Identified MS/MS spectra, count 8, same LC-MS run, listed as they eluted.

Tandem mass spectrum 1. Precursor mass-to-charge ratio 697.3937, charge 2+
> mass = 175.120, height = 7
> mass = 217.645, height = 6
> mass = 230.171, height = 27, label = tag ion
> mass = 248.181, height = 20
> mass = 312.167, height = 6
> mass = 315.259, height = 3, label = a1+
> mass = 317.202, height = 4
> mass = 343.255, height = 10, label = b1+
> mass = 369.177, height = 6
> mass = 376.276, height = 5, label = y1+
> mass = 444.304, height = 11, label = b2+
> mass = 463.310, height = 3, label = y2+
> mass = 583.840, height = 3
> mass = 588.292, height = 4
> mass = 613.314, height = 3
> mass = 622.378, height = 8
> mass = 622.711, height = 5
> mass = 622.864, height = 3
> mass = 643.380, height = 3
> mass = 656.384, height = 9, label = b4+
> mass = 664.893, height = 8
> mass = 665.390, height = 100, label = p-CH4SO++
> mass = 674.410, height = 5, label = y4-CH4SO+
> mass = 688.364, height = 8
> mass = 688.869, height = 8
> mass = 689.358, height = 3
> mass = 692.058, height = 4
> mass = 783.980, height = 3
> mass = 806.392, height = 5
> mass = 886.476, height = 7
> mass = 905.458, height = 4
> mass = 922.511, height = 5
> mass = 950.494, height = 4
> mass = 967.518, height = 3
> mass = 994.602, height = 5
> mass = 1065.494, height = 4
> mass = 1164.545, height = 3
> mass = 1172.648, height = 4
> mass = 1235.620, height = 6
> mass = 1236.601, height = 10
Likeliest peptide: [TMT6plex]-LTPDM[Oxidation]QSK[TMT6plex], 99%
Likely interfering peptide: [TMT6plex]-SLSC[Carbamidomethyl]EVC[Carbamidomethyl]PGR (2+), giving y1+ 175.120, y5+ 588.292, b5+ 806.392, b6+ 905.458, b7+ 1065.494

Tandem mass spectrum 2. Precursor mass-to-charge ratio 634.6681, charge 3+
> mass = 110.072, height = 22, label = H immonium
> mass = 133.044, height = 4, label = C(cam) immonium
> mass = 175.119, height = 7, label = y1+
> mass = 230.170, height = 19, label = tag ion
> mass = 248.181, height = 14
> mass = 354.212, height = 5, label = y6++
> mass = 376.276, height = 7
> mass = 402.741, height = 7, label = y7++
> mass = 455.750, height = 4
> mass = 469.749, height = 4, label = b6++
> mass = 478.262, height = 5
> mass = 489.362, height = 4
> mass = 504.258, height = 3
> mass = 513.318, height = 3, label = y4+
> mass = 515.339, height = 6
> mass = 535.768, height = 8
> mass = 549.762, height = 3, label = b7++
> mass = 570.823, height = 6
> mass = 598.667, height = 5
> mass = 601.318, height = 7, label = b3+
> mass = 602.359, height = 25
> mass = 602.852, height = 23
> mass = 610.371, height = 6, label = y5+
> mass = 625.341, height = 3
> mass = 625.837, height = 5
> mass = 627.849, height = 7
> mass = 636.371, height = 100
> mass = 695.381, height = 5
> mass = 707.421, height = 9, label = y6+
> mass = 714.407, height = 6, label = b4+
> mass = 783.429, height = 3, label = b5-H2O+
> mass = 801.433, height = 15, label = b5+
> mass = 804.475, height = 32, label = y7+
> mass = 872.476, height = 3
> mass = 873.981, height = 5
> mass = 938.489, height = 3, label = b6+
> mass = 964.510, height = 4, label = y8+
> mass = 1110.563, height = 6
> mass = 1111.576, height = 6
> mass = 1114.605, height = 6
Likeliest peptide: [TMT6plex]-QQDLSHC[Carbamidomethyl]PPPPQLR, 99%

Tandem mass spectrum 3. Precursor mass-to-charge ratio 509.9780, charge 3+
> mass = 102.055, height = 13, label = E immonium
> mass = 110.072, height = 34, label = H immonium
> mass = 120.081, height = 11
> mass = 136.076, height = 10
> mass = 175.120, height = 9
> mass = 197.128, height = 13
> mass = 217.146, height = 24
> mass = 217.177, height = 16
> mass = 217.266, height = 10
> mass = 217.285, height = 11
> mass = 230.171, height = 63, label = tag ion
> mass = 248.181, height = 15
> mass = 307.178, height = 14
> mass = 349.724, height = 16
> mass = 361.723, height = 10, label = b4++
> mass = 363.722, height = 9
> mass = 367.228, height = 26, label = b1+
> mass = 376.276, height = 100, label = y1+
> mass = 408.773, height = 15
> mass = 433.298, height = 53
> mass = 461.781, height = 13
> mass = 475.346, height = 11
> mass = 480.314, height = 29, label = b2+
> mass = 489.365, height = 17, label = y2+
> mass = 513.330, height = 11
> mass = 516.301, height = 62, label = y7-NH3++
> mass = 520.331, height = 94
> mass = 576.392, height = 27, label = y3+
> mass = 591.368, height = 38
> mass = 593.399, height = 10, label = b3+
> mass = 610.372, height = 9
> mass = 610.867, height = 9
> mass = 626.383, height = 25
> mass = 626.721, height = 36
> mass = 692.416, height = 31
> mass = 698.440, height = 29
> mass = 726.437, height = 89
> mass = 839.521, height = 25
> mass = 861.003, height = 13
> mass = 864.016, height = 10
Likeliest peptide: [TMT6plex]-HILETESLK[TMT6plex], 99%

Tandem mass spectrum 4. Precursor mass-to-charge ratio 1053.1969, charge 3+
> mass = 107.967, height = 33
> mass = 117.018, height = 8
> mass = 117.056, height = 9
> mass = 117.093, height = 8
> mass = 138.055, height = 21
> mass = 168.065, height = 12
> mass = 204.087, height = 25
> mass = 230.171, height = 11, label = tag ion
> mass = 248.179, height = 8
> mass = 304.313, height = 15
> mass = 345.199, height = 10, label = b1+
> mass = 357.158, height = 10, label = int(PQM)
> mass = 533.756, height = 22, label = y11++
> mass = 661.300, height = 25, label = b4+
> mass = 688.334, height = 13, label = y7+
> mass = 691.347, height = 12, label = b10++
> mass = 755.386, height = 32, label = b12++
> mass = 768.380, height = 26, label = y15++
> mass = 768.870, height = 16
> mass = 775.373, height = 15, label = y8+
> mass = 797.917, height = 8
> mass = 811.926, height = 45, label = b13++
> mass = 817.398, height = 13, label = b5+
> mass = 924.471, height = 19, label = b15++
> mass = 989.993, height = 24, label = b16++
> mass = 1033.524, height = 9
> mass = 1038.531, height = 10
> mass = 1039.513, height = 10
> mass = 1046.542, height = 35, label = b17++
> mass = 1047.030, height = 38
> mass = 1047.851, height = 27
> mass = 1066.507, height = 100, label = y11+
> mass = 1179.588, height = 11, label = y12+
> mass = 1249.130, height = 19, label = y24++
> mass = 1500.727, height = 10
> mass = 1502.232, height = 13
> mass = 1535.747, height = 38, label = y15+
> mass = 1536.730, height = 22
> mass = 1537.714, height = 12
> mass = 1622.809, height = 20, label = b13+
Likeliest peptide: [TMT6plex]-DNSDRPPLQEGALPQMLPGHSGPSGTNR, 90%

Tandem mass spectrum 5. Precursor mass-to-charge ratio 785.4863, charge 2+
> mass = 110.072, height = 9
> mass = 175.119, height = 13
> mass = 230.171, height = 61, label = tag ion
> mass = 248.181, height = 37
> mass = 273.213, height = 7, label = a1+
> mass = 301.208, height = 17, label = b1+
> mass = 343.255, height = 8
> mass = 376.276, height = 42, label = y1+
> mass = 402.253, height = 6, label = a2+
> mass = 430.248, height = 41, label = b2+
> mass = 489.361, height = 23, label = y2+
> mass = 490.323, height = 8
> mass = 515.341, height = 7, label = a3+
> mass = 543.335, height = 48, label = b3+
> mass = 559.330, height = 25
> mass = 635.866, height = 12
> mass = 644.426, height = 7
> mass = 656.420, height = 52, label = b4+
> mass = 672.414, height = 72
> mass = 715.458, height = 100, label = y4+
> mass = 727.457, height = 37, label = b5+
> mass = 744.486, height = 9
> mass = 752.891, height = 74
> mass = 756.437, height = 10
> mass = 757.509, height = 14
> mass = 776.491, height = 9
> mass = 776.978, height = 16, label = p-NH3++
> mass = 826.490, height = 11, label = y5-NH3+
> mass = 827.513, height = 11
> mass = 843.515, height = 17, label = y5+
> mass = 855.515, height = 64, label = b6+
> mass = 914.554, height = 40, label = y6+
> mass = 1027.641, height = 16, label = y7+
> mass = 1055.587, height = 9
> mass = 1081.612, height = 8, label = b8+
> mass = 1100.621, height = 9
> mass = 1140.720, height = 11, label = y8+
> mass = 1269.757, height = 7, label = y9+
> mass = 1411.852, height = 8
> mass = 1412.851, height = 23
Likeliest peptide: [TMT6plex]-AELIAQPELK[TMT6plex], 99%
From protein: Desmoplakin (Dsp, F1LMV6) | Protein positions: 94-103

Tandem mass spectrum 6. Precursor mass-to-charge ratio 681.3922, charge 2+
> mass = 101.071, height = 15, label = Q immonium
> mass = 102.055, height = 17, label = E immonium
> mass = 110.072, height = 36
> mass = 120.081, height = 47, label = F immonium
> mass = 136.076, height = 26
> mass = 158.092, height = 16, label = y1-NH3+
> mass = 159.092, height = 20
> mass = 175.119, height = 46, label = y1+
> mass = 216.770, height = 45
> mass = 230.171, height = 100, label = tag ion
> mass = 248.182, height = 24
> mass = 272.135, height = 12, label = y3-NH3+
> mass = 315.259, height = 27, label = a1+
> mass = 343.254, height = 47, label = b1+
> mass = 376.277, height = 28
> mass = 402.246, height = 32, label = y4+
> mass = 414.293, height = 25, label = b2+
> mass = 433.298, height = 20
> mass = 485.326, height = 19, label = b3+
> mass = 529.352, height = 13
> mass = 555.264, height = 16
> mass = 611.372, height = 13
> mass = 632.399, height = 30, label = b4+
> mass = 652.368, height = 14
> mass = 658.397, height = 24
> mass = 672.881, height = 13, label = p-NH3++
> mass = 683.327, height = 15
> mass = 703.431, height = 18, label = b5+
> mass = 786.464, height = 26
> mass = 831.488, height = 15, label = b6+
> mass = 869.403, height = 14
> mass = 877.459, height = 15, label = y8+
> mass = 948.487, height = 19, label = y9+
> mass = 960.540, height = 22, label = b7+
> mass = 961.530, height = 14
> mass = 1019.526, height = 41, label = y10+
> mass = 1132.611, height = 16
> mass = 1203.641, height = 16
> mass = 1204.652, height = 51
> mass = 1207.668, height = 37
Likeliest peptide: [TMT6plex]-LAAFAQELGGR, 99%
From protein: Vacuolar protein sorting-associated protein 51 homolog (Vps51, A6HZC7) | Protein positions: 337-347

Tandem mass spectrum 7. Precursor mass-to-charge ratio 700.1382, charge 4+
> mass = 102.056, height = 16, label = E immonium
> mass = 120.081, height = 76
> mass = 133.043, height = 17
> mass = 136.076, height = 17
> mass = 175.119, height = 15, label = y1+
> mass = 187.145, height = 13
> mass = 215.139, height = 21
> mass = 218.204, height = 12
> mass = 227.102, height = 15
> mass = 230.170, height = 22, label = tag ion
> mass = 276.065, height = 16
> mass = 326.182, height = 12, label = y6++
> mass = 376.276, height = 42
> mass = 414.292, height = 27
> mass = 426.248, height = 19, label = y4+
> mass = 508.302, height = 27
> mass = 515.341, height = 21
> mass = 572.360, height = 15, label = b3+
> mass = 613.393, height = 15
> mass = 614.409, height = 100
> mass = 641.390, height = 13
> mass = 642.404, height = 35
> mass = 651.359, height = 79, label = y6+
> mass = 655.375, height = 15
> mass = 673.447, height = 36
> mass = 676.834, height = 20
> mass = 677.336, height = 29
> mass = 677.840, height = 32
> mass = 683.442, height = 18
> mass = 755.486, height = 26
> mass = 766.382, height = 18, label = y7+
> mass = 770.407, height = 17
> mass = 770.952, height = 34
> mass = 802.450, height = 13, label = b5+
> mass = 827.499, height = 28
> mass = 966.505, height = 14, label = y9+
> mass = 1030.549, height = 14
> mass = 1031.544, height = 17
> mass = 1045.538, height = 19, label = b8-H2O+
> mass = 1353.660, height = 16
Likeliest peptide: [TMT6plex]-QTITESSSLLLSQLTSLDPQGPPR, 90%
Likely interfering peptide: [TMT6plex]-IEGLLC[Carbamidomethyl]DVTLVPGDGEEIFPVHR (4+), giving y4+ 508.302, b4+ 642.404, b5+ 755.486, b7+ 1030.549

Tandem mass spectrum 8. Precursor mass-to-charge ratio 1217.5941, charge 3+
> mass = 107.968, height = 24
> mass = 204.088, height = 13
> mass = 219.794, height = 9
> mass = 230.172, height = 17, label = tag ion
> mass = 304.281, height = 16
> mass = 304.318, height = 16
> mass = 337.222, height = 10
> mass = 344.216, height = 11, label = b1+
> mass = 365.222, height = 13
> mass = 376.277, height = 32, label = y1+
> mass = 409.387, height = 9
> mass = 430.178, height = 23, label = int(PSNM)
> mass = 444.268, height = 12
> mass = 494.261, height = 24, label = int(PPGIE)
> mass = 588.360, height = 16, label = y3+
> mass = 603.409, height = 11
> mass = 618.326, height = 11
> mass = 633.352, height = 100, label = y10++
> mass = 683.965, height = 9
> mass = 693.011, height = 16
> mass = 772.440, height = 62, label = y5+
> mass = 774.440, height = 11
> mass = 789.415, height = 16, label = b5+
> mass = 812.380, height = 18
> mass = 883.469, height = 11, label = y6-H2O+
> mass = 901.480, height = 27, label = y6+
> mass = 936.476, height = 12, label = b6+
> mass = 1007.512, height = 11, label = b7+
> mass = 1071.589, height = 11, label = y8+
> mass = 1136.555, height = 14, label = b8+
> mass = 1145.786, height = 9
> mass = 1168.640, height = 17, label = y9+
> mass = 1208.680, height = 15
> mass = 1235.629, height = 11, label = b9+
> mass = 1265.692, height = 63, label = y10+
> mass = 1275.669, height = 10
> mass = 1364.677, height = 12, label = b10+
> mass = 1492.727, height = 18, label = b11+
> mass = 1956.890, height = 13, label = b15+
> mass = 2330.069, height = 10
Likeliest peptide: [TMT6plex]-NPANYFAEVEQMAFDPSNMPPGIEPSPDK[TMT6plex], 99%
From protein: Catalase (Cat, P04762) | Protein positions: 321-349

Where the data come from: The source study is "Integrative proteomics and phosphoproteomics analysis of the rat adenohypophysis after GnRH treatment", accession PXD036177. organism=Rattus norvegicus. Recorded for this sample: material: adenohypophysis; multiplexed conditions: negative control and GnRH (gonadorelin) treated. Protease used: trypsin. Instrument = Q Exactive HF; fragmentation = HCD.